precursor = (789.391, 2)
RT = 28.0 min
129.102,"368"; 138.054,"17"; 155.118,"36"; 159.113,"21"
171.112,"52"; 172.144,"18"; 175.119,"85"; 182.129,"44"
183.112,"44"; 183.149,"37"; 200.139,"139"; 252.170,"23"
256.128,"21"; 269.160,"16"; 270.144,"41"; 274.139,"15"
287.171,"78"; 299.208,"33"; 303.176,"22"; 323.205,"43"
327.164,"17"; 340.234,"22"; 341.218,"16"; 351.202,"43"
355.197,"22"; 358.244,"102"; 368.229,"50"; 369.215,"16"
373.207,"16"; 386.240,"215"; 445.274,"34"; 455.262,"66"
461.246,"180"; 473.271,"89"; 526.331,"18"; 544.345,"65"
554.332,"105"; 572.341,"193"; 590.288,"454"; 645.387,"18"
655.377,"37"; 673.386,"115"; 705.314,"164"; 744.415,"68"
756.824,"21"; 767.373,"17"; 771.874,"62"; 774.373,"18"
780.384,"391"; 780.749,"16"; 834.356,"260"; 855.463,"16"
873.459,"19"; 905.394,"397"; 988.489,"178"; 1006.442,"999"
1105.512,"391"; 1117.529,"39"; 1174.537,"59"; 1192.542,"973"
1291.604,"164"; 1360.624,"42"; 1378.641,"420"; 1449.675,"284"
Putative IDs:
* KASVSVTAEDEGTQR (confident)
PTMs: none
Elemental formula: C63H108N20O27
Monoisotopic mass: 1576.7693 Da
Bonds covered: 13 of 14
Source protein: Intercellular adhesion molecule 1 (ICAM1, P05362)
Position in protein: 273-287
Residues whose order the peaks leave open: G12-T13
Annotation:
a2	172.144
y1	175.119
b2-H2O	182.129
b2-NH3	183.112
b2	200.139
int(SVS-H2O)	256.128
b3-H2O	269.160
b3-NH3	270.144
int(SVS)	274.139
b3	287.171
y2	303.176
a4	358.244
b4-H2O	368.229
b4-NH3	369.215
int(SVSV)	373.207
b4	386.240
a5	445.274
b5-H2O	455.262
y4	461.246
b5	473.271
a6	544.345
b6-H2O	554.332
b6	572.341
y5	590.288
a7	645.387
b7-H2O	655.377
b7	673.386
y6	705.314
b8	744.415
p-H2O(2+)	780.384
y7	834.356
b9-H2O	855.463
b9	873.459
y8	905.394
b10	988.489
y9	1006.442
y10	1105.512
b11	1117.529
y11	1192.542
y12	1291.604
y13-H2O	1360.624
y13	1378.641
y14	1449.675

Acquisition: Taxon: Homo sapiens. Fragmentation by HCD.